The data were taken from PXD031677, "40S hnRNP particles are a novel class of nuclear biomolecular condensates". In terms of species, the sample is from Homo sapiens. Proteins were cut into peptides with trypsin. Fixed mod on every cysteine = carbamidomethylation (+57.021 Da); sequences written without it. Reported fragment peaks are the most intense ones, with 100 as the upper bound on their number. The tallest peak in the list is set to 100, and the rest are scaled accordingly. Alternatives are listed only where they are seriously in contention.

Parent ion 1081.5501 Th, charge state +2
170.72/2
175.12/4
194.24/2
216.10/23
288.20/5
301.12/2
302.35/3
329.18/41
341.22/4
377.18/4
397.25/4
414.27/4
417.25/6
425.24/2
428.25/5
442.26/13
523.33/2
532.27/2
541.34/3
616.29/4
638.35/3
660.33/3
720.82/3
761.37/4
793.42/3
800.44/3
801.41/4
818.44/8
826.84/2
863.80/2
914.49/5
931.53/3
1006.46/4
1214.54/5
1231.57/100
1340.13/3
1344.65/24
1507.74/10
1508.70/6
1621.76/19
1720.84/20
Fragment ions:
175.12 → y1
288.20 → y2
417.25 → y3
532.27 → y4
660.33 → y5
761.37 → y6
1006.46 → y8
1231.57 → y10
616.29 → y10++
1344.65 → y11
1621.76 → y13
1720.84 → y14
216.10 → b2
329.18 → b3
442.26 → b4
541.34 → b5
818.44 → b7
931.53 → b8
1214.54 → y10-NH3
425.24 → b4-NH3
523.33 → b5-H2O
638.35 → b6-NH3
800.44 → b7-H2O
801.41 → b7-NH3
914.49 → b8-NH3
414.27 → a4
341.22 → internal NLI
377.18 → internal VNY
Likeliest peptide: TNLIVNYLPQNMTQDELR (prob. 99%)
PTMs: none
Calculated monoisotopic mass: 2161.0838 Da
Mass error: +0.9 ppm
Intensity explained: 87%
Bonds covered: 13 of 17
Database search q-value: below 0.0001
Protein's organism: Homo sapiens
Precursor neutral mass: 2161.086 Da